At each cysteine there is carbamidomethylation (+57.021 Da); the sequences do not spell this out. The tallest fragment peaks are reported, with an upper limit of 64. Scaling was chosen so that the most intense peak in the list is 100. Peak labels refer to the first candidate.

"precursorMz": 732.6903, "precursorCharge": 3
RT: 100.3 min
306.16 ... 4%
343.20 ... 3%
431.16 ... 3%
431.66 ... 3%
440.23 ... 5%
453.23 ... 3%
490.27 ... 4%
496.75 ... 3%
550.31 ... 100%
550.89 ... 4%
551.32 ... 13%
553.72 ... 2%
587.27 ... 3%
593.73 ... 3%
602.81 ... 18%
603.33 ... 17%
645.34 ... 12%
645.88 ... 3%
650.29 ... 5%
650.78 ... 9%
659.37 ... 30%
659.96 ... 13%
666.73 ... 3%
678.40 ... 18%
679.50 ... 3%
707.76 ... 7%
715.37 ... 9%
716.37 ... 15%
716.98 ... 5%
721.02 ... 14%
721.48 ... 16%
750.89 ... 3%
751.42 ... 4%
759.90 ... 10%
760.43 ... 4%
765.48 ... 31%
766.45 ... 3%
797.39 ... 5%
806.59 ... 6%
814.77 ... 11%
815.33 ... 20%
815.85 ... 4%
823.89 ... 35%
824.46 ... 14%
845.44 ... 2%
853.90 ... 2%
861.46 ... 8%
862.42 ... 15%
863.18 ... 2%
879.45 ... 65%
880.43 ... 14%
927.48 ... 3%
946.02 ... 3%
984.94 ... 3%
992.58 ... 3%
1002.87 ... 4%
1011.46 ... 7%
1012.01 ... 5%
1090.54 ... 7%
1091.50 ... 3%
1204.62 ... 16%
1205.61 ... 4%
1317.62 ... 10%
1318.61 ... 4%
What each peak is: y7 at 765.48 | y12 at 1317.62 | y12^2+ at 659.37 | y15^2+ +ALQ at 815.33 | b6 at 751.42 | b7 +Q at 879.45 | b12^2+ at 716.37 | b18^2+ at 1011.46 | b7-18 at 861.46 | b7-17 at 862.42 | b10^2+ or y11^2+ at 602.81 | y12-18^2+ or y12-17^2+ at 650.78 | b10 or y11 at 1204.62 | y7 M+1 at 766.45 | b7 M+1 at 880.43 | y12 M+1 at 1318.61
Top candidate: [+42.0106]-M[+15.9949]CCGALQLLVARGDLYAAR
Conf.: 0.99
PTMs: acetylation on the N-terminus and oxidation on M1
Formula: C92H154N28O28S3
Bond coverage: 5 of 18
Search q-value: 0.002
From protein: Calmodulin-lysine N-methyltransferase (AB1Y20_020130, A0AB34JX78)
Position in protein: 1-19
Protein's organism: Prymnesium parvum

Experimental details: The sample comes from Prymnesium parvum. Conditions of this sample: strain: 12B1; material: lyophilized cell pellet; extract: tryptic peptides (urea/SDS lysate). The protease used was trypsin. Instrument = Orbitrap Fusion; fragmentation = CID. The fragment scans are low resolution (about ±0.5 m/z).